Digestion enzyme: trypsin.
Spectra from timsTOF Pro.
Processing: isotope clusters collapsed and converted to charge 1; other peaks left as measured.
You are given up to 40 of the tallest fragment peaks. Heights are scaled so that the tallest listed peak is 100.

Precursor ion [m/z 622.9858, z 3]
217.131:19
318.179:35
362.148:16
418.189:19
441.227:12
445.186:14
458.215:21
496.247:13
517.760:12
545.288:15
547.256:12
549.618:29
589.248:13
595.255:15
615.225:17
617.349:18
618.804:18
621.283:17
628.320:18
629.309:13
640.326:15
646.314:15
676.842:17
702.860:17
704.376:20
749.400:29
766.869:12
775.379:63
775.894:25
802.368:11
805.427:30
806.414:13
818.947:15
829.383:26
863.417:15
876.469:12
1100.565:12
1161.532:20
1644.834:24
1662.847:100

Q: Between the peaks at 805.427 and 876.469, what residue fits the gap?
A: The match is alanine (A): gap 71.042, residue mass 71.037.

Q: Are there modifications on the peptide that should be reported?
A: Yes. Modification(s): deamidation on N12.

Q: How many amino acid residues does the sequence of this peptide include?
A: Length: 16 residues.

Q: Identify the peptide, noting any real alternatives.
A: GFLFFHNQATSN(deam)EIIK
ID confidence: 90%

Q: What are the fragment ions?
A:
  318.179 b3
  496.247 b8++
  545.288 int(LFFH)
  617.349 y5
  628.320 y11++
  704.376 y6
  766.869 y13-NH3++
  775.379 y13++
  805.427 y7
  863.417 b7
  876.469 y8
  1100.565 y10-H2O
  1644.834 y14-H2O
  1662.847 y14

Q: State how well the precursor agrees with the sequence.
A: From the calculated m/z, 622.9843, an error of +2.3 ppm follows.